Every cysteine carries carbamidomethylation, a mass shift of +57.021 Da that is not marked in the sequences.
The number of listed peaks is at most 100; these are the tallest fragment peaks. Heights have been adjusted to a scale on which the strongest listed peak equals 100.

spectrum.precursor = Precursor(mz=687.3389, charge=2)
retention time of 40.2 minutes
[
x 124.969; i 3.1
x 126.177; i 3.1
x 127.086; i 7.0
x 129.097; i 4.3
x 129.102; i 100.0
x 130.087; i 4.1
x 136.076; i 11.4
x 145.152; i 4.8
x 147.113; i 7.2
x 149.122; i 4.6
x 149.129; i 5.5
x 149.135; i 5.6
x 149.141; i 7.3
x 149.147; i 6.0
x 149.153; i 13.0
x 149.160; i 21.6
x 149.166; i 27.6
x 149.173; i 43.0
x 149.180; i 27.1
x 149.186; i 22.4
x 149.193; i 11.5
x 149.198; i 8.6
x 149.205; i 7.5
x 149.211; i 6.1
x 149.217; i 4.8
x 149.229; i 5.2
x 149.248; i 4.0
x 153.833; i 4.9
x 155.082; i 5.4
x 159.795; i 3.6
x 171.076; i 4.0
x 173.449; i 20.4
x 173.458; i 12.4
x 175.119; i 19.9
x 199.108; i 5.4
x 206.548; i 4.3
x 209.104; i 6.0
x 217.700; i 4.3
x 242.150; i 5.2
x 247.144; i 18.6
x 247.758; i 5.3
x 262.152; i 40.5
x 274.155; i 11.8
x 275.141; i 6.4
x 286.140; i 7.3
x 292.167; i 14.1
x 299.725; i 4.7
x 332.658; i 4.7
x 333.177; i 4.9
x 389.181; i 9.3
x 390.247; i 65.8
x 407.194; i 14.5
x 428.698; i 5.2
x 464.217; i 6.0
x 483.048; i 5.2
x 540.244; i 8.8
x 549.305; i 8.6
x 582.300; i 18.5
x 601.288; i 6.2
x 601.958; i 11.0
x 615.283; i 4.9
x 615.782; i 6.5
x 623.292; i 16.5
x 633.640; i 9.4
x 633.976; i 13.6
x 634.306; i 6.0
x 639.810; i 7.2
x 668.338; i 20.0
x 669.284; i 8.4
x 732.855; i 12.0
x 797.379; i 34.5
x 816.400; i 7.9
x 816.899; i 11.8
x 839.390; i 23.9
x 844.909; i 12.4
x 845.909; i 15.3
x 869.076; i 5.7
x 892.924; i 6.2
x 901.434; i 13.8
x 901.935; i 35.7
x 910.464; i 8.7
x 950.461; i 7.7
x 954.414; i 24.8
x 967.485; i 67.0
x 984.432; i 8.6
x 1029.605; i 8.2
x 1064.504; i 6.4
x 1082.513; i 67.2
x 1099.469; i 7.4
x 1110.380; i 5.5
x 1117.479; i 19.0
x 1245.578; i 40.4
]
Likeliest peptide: KYDGIEYDSRK
Match confidence: 99%
Runners-up: n/a
Modified residues: none
Molecular formula: C60H92N16O21
Precursor mass error: +0.7 ppm
Measured neutral mass: 1372.663 Da
Residues the ladder does not order: Y7-D8, S9-R10
Matched peaks:
- 129.102: y1-H2O
- 130.087: y1-NH3
- 136.076: immonium Y
- 147.113: y1
- 274.155: b2-H2O
- 275.141: b2-NH3
- 286.140: internal DGI
- 292.167: b2
- 389.181: b3-H2O
- 390.247: y3
- 407.194: b3
- 464.217: b4
- 623.292: y10^2+
- 668.338: y5
- 797.379: y6
- 910.464: y7
- 950.461: y8-NH3
- 967.485: y8
- 984.432: b8
- 1064.504: y9-H2O
- 1082.513: y9
- 1245.578: y10

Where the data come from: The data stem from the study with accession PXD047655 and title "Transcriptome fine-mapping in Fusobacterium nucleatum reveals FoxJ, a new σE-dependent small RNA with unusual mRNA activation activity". Organism(s): Fusobacterium nucleatum subsp. nucleatum ATCC 23726. Experimental condition: strain: ATCC 23726; material: cells; genome: NZ_CP028109.1. The protease here was trypsin. Data were collected with HCD fragmentation on Orbitrap Fusion.